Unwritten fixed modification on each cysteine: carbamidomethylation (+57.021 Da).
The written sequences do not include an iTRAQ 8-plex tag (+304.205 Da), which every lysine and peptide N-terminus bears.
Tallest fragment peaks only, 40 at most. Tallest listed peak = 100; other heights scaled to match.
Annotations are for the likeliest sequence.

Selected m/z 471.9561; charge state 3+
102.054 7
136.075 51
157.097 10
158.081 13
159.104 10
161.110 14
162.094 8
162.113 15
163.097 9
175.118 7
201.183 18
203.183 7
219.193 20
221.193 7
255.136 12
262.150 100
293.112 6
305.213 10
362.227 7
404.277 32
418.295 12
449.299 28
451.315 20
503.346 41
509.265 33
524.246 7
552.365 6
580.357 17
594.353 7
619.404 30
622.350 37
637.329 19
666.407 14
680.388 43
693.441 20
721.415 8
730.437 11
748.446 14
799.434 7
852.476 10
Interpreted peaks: 451.315: y1, 619.404: y3, 748.446: y4, 404.277: b1, 503.346: b2, 666.407: b3, 730.437: y4-18, 102.054: imm(E), 136.075: imm(Y), 305.213: tag ion
Peptide matches:
1) VVYEPAK (confidence 0.99)
Elemental formula: C52[13C]14H108N14[15N]2O17 | Explained intensity: 31% | Bond coverage: 5 of 6 | Precursor neutral mass: 1412.846 Da | Residues whose order the peaks leave open: P5-A6

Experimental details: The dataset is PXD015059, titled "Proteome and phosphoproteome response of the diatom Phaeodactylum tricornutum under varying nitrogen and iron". The analysed material came from Phaeodactylum tricornutum. Recorded for this sample: material: cells; fraction: fraction 4. The experiment used LTQ Orbitrap Velos as its mass spectrometer.